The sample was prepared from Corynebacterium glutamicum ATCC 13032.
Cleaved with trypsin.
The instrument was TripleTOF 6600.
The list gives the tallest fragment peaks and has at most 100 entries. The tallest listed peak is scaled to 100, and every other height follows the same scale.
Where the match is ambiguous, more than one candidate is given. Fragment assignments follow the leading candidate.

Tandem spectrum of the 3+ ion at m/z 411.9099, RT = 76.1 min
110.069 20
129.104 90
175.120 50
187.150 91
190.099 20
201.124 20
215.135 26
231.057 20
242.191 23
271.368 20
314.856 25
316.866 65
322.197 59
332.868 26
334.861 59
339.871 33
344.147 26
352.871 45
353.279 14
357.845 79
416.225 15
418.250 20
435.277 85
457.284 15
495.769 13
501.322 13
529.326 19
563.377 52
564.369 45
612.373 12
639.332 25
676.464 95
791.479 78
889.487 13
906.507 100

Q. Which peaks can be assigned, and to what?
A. [(175.120, "y1"), (215.135, "b2"), (344.147, "int. LDD"), (418.250, "y3-NH3"), (435.277, "y3"), (563.377, "y4"), (791.479, "y6"), (889.487, "y7-NH3"), (906.507, "y7")]

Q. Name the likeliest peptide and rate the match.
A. LTLDDLKLFR, 99%

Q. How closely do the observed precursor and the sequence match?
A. Calculation gives m/z 411.9116, hence an error of -4.0 ppm.

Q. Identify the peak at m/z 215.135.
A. m/z 215.135: b2, the first 2 residues (LT), charge 1+.

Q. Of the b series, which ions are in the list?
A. b2.